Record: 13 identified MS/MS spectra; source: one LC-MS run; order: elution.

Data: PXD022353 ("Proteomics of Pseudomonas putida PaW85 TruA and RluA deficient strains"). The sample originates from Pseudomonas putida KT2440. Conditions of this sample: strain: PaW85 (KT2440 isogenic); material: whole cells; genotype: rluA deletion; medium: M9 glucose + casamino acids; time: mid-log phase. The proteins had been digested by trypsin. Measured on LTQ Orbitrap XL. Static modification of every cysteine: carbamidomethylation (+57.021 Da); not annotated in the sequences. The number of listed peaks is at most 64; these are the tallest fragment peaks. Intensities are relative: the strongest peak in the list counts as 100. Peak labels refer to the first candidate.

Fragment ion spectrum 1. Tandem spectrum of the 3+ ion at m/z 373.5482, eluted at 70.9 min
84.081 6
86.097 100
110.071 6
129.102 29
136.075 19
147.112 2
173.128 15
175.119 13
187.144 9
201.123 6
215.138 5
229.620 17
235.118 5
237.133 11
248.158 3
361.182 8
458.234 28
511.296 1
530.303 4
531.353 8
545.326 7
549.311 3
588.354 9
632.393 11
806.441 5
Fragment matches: Imm-L/I 86.097, Imm-H 110.071, y_1+ 175.119, internal TL-CO 187.144, internal TL 215.138, y_4++ 229.620, internal HP 235.118, b_2+ 237.133, y_3+ 361.182, y_4+ 458.234, b_5-H2O+ 530.303
Likeliest peptide: VHPTLIPADR
Confidence in the match: 90%
Modified residues: none
Molecular formula: C50H83N15O14
Theoretical neutral mass: 1117.6244 Da
Mass error: -1.4 ppm
Explained intensity: 62%
Bonds covered: 4 of 9

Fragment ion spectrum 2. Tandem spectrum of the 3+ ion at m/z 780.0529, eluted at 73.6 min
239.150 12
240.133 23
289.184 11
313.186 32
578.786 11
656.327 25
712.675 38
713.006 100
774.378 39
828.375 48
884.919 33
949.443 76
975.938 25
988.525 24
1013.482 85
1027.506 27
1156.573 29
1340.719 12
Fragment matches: b_3+ 313.186, b_11++ 578.786, y_11++ 656.327, p-NH3+++ 774.378, y_15++ 828.375, y_16++ 884.919, y_17++ 949.443, b_18++ 975.938, y_8+ 988.525, y_18++ 1013.482, b_10+ 1027.506
Likeliest peptide: AIQKELGDGDEGHNEVEELKK
Confidence in the match: 90%
Modified residues: none
Molecular formula: C98H160N28O38
Theoretical neutral mass: 2337.1448 Da
Mass error: -3.4 ppm
Explained intensity: 65%
Bonds covered: 8 of 20

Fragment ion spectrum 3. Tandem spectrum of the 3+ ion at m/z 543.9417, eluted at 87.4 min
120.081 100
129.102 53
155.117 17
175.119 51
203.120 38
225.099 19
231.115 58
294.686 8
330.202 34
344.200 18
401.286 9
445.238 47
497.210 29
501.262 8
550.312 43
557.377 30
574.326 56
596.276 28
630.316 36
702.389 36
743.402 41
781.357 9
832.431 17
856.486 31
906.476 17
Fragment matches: Imm-F 120.081, y_1+ 175.119, b_2+ 225.099, b_6+ 497.210, y_5+ 574.326, b_7+ 596.276, y_6+ 702.389, b_9+ 781.357, y_7-NH3+ 832.431, y_8+ 906.476
Likeliest peptide: SHGSAGVQGFQSAIQR
Confidence in the match: 99%
Modified residues: none
Molecular formula: C68H108N24O23
Theoretical neutral mass: 1628.8019 Da
Mass error: +0.8 ppm
Explained intensity: 43%
Bonds covered: 8 of 15

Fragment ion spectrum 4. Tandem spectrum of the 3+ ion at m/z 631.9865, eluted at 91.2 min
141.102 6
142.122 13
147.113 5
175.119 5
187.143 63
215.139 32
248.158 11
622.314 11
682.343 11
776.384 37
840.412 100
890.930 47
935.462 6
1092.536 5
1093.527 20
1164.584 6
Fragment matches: y_1+ 147.113, a_2+ 187.143, b_2+ 215.139, y_2+ 248.158, y_12++ 682.343, y_14++ 776.384, y_16++ 840.412, y_17++ 890.930
Likeliest peptide: ITGAGMAESHVHDVQITK
Confidence in the match: 90%
Modified residues: none
Molecular formula: C80H132N24O27S
Theoretical neutral mass: 1892.9414 Da
Mass error: -2.0 ppm
Explained intensity: 81%
Bonds covered: 6 of 17

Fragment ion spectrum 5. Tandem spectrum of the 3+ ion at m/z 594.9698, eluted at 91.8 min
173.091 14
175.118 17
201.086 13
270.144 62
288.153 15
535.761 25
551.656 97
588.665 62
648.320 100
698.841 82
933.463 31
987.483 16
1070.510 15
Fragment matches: internal AE-CO 173.091, y_1+ 175.118, internal AE 201.086, b_3-H2O+ 270.144, b_3+ 288.153, y_10++ 535.761, y_12++ 648.320, y_13++ 698.841, y_9+ 933.463, y_10+ 1070.510
Likeliest peptide: SSLVTPQHAEELSTGAR
Confidence in the match: 90%
Modified residues: none
Molecular formula: C74H123N23O28
Theoretical neutral mass: 1781.8908 Da
Mass error: -1.8 ppm
Explained intensity: 68%
Bonds covered: 6 of 16

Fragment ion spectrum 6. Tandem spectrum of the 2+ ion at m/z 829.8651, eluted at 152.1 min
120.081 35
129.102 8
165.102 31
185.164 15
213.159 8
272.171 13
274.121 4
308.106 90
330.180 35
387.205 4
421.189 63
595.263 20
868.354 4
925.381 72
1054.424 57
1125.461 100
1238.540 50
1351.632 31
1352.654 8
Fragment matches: Imm-F 120.081, y_2+ 272.171, internal CL 274.121, b_2+ 308.106, internal CLL 387.205, b_3+ 421.189, y_4+ 595.263, y_7+ 868.354, y_8+ 925.381, y_9+ 1054.424, y_10+ 1125.461, y_11+ 1238.540, y_12+ 1351.632
Likeliest peptide: FCLLAEGSADCYPR
Confidence in the match: 99%
Modified residues: only the fixed ones
Molecular formula: C71H107N19O23S2
Theoretical neutral mass: 1657.7229 Da
Mass error: -4.3 ppm
Explained intensity: 84%
Bonds covered: 8 of 13

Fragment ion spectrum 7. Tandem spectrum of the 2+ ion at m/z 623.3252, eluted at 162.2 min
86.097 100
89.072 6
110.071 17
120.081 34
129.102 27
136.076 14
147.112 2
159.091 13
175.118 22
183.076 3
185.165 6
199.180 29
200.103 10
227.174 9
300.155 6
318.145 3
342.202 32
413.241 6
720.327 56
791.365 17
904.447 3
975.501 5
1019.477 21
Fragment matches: Imm-L/I 86.097, Imm-F 120.081, y_1+ 175.118, a_2+ 199.180, b_2+ 227.174, internal DLA 300.155, b_3+ 342.202, internal LDLA 413.241, y_6+ 720.327, y_7+ 791.365, y_8+ 904.447, y_9+ 1019.477
Likeliest peptide: LLDLAPEGFDR
Confidence in the match: 99%
Modified residues: none
Molecular formula: C56H88N14O18
Theoretical neutral mass: 1244.6401 Da
Mass error: -3.4 ppm
Explained intensity: 76%
Bonds covered: 5 of 10

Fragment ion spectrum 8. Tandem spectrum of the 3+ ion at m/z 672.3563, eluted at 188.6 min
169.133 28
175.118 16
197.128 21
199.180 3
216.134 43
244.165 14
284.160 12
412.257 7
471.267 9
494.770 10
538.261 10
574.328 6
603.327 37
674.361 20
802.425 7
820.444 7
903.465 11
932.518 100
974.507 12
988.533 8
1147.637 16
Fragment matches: y_1+ 175.118, y_5+ 603.327, y_6+ 674.361, y_7+ 802.425, y_8+ 903.465, y_9+ 974.507
Likeliest peptide: SSVGVDAQALIATQAPSMLR
Confidence in the match: 90%
Modified residues: none
Molecular formula: C85H147N25O29S
Theoretical neutral mass: 2014.0517 Da
Mass error: -2.3 ppm
Explained intensity: 26%
Bonds covered: 6 of 19

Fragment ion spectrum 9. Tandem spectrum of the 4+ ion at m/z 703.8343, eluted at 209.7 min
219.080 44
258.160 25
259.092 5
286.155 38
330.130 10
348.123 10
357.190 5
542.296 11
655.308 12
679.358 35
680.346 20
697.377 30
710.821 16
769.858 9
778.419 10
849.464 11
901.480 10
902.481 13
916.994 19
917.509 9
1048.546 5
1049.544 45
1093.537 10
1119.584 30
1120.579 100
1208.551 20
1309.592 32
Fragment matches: b_2+ 219.080, internal EEA 330.130, b_3+ 348.123, y_4+ 542.296, y_11++ 655.308, y_5+ 679.358, y_12-NH3++ 710.821, y_13++ 769.858, y_6+ 778.419, y_7+ 849.464, y_9+ 1093.537, y_10+ 1208.551, y_11+ 1309.592
Likeliest peptide: SMEEAIAKWDITQTDDEAVHTFFK
Confidence in the match: 90%
Modified residues: none
Molecular formula: C125H186N30O42S
Theoretical neutral mass: 2811.3062 Da
Mass error: +0.7 ppm
Explained intensity: 39%
Bonds covered: 10 of 23

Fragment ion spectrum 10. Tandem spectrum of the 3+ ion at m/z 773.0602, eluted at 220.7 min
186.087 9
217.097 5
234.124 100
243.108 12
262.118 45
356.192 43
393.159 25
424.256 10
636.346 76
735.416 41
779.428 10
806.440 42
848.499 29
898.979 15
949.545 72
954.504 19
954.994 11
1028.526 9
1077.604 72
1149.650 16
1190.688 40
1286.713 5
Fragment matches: internal QG 186.087, a_2+ 234.124, b_2+ 262.118, b_3+ 393.159, y_7+ 779.428, y_15++ 806.440, y_17++ 898.979, y_18-NH3++ 954.504, y_19++ 1028.526, y_11+ 1149.650, y_12+ 1286.713
Likeliest peptide: NFMQGQPDIHSALVAYVEAVK
Confidence in the match: 90%
Modified residues: none
Molecular formula: C104H161N27O31S
Theoretical neutral mass: 2316.1573 Da
Mass error: +0.7 ppm
Explained intensity: 42%
Bonds covered: 7 of 20

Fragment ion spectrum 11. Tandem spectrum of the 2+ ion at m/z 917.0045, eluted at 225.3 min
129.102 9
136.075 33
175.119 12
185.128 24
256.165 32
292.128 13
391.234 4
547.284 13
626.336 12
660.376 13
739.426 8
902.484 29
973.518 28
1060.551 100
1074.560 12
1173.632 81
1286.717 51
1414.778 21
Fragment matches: Imm-Y 136.075, y_1+ 175.119, b_2+ 185.128, b_3+ 256.165, internal YQ 292.128, b_5+ 547.284, y_5+ 626.336, b_6+ 660.376, y_6+ 739.426, y_7+ 902.484, y_8+ 973.518, y_9+ 1060.551, y_10+ 1173.632, y_11+ 1286.717, y_12+ 1414.778
Likeliest peptide: LAAYQLLSAYINHSIR
Confidence in the match: 99%
Modified residues: none
Molecular formula: C84H133N23O23
Theoretical neutral mass: 1831.9945 Da
Mass error: -0.0 ppm
Explained intensity: 95%
Bonds covered: 11 of 15

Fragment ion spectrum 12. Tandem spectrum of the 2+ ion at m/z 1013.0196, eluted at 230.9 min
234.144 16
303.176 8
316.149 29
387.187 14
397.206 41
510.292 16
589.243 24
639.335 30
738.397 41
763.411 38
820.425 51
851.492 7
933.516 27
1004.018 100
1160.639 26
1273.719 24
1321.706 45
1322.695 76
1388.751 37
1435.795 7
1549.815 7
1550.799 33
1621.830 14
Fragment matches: y_3+ 303.176, y_7+ 763.411, y_8+ 820.425, y_9+ 933.516, p-H2O++ 1004.018, y_11+ 1160.639, y_12+ 1273.719, y_13+ 1388.751
Likeliest peptide: EGVVDHDLNLLGFALEAGR
Confidence in the match: 90%
Modified residues: none
Molecular formula: C89H141N25O29
Theoretical neutral mass: 2024.0327 Da
Mass error: -4.0 ppm
Explained intensity: 44%
Bonds covered: 7 of 18

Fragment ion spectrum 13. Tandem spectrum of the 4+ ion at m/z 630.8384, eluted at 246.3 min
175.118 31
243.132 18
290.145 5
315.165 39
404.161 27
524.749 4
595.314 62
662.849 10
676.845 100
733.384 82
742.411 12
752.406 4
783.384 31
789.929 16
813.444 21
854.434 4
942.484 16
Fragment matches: y_1+ 175.118, internal LE 243.132, y_2+ 290.145, y_5++ 315.165, b_11++ 595.314, b_12++ 676.845, b_13++ 733.384, y_6+ 742.411, b_14++ 789.929, y_7+ 813.444, y_8+ 942.484
Likeliest peptide: KLDDLHPADIAYILEALPLEDR
Confidence in the match: 90%
Modified residues: none
Molecular formula: C114H182N28O36
Theoretical neutral mass: 2519.3272 Da
Mass error: -1.1 ppm
Explained intensity: 83%
Bonds covered: 9 of 21